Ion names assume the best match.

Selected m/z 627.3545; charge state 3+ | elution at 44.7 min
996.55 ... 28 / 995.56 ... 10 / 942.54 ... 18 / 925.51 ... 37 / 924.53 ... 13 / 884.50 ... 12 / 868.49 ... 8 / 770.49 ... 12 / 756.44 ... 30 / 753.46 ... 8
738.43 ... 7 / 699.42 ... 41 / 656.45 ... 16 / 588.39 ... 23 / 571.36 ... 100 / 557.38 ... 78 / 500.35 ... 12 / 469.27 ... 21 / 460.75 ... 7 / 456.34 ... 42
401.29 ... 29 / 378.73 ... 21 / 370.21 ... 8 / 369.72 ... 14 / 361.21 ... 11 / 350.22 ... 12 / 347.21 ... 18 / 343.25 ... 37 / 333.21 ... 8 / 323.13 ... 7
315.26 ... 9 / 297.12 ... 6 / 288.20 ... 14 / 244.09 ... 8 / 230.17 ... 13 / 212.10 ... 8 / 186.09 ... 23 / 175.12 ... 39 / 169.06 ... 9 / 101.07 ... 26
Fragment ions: no ion series assigned
Leading candidate: unassigned

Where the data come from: The specimen is from Oceanidesulfovibrio marinus. Experimental condition: run type: fraction series; strain: CS1; material: cells. Peptides were produced with trypsin as the protease. Tandem mass spectra were obtained on Q Exactive Plus by means of HCD fragmentation.